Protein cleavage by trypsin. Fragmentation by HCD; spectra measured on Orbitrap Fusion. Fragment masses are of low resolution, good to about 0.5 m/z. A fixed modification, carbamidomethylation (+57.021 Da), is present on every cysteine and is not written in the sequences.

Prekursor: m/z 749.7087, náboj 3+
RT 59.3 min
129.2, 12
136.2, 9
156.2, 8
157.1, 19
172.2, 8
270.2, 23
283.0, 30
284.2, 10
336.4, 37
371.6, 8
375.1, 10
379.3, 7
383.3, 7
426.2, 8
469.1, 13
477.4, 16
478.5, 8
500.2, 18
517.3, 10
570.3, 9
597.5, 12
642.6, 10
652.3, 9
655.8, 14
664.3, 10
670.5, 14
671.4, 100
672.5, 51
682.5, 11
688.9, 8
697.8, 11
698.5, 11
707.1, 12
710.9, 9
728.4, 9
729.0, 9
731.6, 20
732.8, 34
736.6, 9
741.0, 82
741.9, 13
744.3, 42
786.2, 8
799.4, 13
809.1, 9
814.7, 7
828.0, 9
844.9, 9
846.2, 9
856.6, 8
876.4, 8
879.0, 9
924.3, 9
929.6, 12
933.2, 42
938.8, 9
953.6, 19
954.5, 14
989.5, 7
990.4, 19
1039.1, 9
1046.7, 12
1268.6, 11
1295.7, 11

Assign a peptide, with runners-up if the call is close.
[+43.0058]-LLINNRPDGEEPGQPGAAAER (probable, 90%)

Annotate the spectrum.
129.2 is a1 | 157.1 is b1 | 270.2 is b2 | 336.4 is y7^2 | 383.3 is b3 | 477.4 is y10^2 | 517.3 is y5 | 597.5 is y12-18^2 | 671.4 is y7 | 672.5 is y7 M+1 | 697.8 is y20^3 | 741.0 is y15^2 | 799.4 is y8 | 856.6 is y9 | 933.2 is y18^2 | 953.6 is y10 | 954.5 is y10 M+1 | 989.5 is y19^2 | 1268.6 is y13